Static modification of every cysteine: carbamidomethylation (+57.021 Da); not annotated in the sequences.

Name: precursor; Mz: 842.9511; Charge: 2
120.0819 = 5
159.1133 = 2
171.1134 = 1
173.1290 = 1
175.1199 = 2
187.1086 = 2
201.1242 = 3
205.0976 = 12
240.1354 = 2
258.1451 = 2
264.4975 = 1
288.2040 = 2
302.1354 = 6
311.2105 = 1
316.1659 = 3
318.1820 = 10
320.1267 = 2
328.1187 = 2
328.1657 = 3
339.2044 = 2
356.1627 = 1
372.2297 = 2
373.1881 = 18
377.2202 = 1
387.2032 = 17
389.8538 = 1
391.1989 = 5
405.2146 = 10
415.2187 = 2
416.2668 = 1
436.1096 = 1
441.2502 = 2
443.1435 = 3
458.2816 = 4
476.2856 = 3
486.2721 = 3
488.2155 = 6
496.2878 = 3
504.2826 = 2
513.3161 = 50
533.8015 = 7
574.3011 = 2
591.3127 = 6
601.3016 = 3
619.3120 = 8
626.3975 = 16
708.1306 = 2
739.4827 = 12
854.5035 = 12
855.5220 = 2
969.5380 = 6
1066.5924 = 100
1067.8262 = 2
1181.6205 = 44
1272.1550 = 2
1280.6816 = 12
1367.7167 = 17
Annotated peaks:
ion	m/z
imm(F)	120.0819
SV-CO internal	159.1133
GI internal	171.1134
IS-CO internal	173.1290
y1	175.1199
SV internal	187.1086
IS internal	201.1242
b2	205.0976
GIS-H2O internal	240.1354
GIS internal	258.1451
y2	288.2040
SVD internal	302.1354
b3	318.1820
LPGA internal	339.2044
a4	377.2202
b4-H2O	387.2032
b4	405.2146
ISVD internal	415.2187
y4	416.2668
DPDD internal	443.1435
a5	476.2856
b5-H2O	486.2721
y5-NH3	496.2878
b5	504.2826
y5	513.3161
y10 2+	533.8015
y11 2+	591.3127
b6-H2O	601.3016
b6	619.3120
y6	626.3975
y7	739.4827
y8	854.5035
y9	969.5380
y10	1066.5924
y11	1181.6205
y12	1280.6816
y13	1367.7167
Peptide: FGISVDPDDILPGALR
Match confidence: 99%
PTMs: none
Error: +2.6 ppm
Matched intensity: 86%
Bonds covered: 13 of 15
From protein: Ethanolamine kinase 2 (ETNK2, Q9NVF9)
Protein positions: 54-69
Precursor neutral mass: 1683.888 Da
Residues the ladder does not order: F1-G2, G13-A14

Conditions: In terms of species, the sample is from Homo sapiens. These are HCD spectra.